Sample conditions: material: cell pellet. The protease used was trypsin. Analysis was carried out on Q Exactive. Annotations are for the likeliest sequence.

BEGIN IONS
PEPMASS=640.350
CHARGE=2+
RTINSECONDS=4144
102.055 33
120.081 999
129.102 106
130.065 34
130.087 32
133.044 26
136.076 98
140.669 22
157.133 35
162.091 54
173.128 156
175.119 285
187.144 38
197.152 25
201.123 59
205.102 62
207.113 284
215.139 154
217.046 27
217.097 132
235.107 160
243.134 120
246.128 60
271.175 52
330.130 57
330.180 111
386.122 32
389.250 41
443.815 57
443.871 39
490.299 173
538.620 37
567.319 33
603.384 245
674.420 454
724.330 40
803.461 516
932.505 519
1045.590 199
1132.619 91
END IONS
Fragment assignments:
120.08  F immonium
932.51  y_8
803.46  y_7
674.42  y_6
175.12  y_1
207.11  a_2
603.38  y_5
1045.59  y_9
490.30  y_4
235.11  b_2
173.13  internal SL-CO
215.14  internal IT
217.10  b_2-H2O
243.13  internal LE
330.18  b_3-H2O
1132.62  y_10
201.12  internal SL
330.13  internal EEA
271.18  y_2-NH3
389.25  y_3
187.14  internal IT-CO
102.06  E immonium
Hits:
#1 FSLEEAITTLR 0.99
Mods: none
Elemental formula: C57H94N14O19
Theoretical neutral mass: 1278.6820 Da
Explained intensity: 86%
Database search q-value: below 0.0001
Neutral mass: 1278.685 Da
Order not shown by the fragments: T9-L10